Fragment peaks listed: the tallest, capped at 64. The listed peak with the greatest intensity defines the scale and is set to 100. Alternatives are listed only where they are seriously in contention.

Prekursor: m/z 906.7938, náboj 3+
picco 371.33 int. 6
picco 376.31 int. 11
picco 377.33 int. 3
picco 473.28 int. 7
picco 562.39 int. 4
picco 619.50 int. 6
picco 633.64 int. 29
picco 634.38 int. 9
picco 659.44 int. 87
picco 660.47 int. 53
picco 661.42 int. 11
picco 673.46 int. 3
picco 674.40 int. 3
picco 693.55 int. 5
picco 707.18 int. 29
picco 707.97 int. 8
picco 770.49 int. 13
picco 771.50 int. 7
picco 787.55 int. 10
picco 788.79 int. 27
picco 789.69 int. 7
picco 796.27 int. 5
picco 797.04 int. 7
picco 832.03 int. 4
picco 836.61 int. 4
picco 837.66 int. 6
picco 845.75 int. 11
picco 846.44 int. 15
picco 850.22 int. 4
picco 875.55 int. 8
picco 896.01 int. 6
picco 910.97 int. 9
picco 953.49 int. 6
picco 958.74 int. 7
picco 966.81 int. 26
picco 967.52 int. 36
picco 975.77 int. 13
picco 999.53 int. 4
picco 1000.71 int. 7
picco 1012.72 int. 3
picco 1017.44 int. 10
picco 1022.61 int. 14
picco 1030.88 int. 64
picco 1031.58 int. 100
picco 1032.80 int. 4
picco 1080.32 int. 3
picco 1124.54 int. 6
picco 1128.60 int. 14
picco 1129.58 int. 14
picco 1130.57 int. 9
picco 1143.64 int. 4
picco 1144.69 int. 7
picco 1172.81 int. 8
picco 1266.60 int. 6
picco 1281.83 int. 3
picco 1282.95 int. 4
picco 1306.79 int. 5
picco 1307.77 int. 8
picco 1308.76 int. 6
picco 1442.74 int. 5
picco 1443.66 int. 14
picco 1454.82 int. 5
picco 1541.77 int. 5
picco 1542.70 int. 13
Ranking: {"(tmt)-QDSIYYEHFYNELQPWK(tmt)": 0.99}
Calculated mass: 2717.3531 Da
Precursor mass error: +2.4 ppm
Protein match: Protein O-glucosyltransferase 2 (POGLUT2, Q6UW63)
Residues: 390-406
What each peak is: 376.31 y1 | 562.39 y2 | 659.44 y3 | 787.55 y4 | 1143.64 y7 | 1306.79 y8 | 796.27 y10(2+) | 1080.32 y14(2+) | 473.28 b2 | 673.46 b4 | 999.53 b6 | 1128.60 b7 | 633.64 b8(2+) | 707.18 b9(2+) | 788.79 b10(2+) | 845.75 b11(2+) | 966.81 b13(2+) | 1030.88 b14(2+) | 770.49 y4-NH3 | 377.33 y1+i | 771.50 y4-NH3+i

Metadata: In terms of species, the sample is from Homo sapiens. Sample conditions: run type: fraction series; strain: Jurkat; material: cells; health: T-cell acute lymphoblastic leukemia cell line; time: 4 hours; tmt channels: vehicle (DMSO) x3, ALV1 1 µM, ALV2 1 µM; fraction: 24. Digestion of the proteins employed trypsin. The measurements used Orbitrap Fusion Lumos as the mass spectrometer and CID for fragmentation. Fragments were measured at unit resolution, so match them within 0.5 m/z.